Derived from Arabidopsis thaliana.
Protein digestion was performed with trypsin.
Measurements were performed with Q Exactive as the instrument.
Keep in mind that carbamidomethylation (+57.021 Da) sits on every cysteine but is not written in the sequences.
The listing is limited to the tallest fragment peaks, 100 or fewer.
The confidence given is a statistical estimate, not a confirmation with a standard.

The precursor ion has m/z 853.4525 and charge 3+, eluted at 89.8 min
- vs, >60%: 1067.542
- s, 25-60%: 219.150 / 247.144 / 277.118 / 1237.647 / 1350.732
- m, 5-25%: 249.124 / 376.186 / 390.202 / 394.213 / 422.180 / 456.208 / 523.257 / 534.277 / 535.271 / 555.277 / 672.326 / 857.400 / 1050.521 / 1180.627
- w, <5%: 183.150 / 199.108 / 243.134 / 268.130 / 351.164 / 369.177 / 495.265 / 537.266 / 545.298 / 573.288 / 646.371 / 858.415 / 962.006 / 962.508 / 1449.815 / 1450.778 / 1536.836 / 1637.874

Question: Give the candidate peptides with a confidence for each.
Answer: FVFELPTSTSVLGLPIGQHISCR (0.99)

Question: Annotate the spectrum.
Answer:
m/z 1067.542: y9
m/z 1237.647: y11
m/z 219.150: a2
m/z 277.118: internal FE
m/z 247.144: b2
m/z 1350.732: y12
m/z 857.400: y7
m/z 1050.521: y9-17
m/z 422.180: y3
m/z 390.202: internal FEL
m/z 394.213: b3
m/z 249.124: internal FE-28
m/z 523.257: b4
m/z 534.277: y9(2+)
m/z 1180.627: y10
m/z 672.326: y5
m/z 376.186: internal VFE
m/z 535.271: y4
m/z 1536.836: y14
m/z 199.108: internal PT
m/z 962.508: y18(2+) 13C
m/z 573.288: internal PTSTSV
m/z 1449.815: y13
m/z 962.006: y18(2+)
m/z 1637.874: y15
m/z 243.134: internal EL
m/z 646.371: internal PIGQHI